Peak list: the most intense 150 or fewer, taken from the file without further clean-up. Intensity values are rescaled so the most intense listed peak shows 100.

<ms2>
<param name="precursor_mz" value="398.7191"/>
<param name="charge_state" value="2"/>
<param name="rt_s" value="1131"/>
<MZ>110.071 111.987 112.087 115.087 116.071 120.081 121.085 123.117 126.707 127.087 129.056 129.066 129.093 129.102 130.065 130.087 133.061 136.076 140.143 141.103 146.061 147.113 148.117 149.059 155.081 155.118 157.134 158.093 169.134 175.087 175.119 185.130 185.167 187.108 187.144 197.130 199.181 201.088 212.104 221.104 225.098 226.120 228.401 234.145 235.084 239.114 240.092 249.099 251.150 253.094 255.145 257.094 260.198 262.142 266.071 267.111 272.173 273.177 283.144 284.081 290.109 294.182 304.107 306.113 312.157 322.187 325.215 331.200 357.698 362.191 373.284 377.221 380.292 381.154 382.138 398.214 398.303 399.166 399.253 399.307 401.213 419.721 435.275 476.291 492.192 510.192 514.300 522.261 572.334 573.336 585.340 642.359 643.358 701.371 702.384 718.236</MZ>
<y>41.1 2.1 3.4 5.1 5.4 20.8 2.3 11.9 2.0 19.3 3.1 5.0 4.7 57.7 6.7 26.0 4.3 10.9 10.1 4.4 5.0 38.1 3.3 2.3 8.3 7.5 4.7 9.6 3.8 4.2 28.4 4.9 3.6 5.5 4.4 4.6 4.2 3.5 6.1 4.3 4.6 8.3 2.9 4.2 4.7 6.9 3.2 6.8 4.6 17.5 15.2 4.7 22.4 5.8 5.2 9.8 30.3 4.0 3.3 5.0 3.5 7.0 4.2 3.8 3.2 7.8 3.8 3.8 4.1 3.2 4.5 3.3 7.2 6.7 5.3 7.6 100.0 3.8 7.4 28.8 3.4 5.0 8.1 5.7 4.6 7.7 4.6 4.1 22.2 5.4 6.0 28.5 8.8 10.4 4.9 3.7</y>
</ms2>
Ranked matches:
1. GPGALEPR: very high, 99%
Modifications: none | Chemical formula: C34H57N11O11 | Share of listed intensity explained: 20% | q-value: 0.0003 | Precursor neutral mass: 795.424 Da | Order taken from the database: G1-P2
Assigned peaks: y2 at 272.173 | y6 at 642.359 | y1 at 175.119 | a2 at 127.087 | y2-NH3 at 255.145 | y1-NH3 at 158.093 | y6 isotope at 643.358 | b2 at 155.081 | internal PGA at 226.120 | b3 at 212.104 | y5 at 585.340 | y4 at 514.300 | y2 isotope at 273.177 | immonium R-NH3 at 112.087 | y3 at 401.213 | b4 at 283.144

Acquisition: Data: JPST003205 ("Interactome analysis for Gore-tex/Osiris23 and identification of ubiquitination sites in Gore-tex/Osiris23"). Organism(s): Drosophila melanogaster. Protein digestion was performed with trypsin.